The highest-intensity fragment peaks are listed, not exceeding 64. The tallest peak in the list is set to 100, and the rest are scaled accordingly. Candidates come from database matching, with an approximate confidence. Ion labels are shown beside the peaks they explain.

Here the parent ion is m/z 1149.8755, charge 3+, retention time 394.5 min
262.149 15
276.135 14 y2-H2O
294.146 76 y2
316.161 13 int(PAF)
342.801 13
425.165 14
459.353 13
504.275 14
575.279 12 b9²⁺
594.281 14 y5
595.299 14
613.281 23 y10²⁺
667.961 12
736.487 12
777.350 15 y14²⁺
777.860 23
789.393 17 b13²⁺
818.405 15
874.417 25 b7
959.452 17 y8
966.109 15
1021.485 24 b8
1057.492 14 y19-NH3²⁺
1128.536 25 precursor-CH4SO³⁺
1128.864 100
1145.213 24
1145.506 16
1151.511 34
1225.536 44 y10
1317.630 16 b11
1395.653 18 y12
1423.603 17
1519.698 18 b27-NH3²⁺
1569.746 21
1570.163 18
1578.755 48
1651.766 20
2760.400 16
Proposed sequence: FRC[+57.0215]PEALFQPAFLGMESAGIHETTYNSVM[+15.9949]K - 90%
Molecular formula: C153H231N39O46S3; Precursor error: -1.5 ppm; Explained intensity: 45%; Bonds covered: 11 of 29; Source protein: Actin (actin, Q7YTV5); Precursor neutral mass: 3446.605 Da

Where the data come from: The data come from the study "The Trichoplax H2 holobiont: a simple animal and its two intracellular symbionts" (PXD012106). The sample was taken from Trichoplax sp. H2. The digest was prepared with trypsin. Acquisition: HCD on Q Exactive.